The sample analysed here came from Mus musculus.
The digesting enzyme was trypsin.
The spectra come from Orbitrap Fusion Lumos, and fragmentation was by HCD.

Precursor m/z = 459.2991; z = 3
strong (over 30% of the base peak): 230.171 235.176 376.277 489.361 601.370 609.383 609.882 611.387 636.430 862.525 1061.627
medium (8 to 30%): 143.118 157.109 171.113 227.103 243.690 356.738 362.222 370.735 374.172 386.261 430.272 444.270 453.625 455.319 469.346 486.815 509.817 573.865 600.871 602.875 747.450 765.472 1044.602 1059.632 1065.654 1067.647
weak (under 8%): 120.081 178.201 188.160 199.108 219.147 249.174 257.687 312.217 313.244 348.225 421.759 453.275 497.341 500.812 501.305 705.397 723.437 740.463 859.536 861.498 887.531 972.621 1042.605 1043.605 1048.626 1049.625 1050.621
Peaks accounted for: 230.171: intact tag | 376.277: y1 | 862.525: y5 | 636.430: y3 | 489.361: y2 | 453.625: prec-17^3+ | 370.735: b4^2+ | 765.472: y4 | 374.172: PEF internal | 362.222: b4-17^2+ | 444.270: b5^2+ | 497.341: b2-17 | 500.812: b6^2+ | 120.081: F immonium | 257.687: b2^2+ | 249.174: b2-17^2+ | 887.531: b5 | 740.463: b4 | 723.437: b4-17 | 859.536: a5
Leading candidate: RK(+229.16)PEFLK(+229.16)
Confidence in the match: almost certain
Mods: a TMT 6/10/11-plex tag on K2 and a TMT 6/10/11-plex tag on K7
Formula: C59[13C]8H112N14[15N]2O14
Calculated monoisotopic mass: 1374.8753 Da
Matched intensity: 34%
Bond coverage: 5 of 6
From protein: Glutathione S-transferase Mu 6 (Gstm6, O35660)
Organism: Mus musculus
Precursor neutral mass: 1374.875 Da
Stretches of unproven order: R1-K2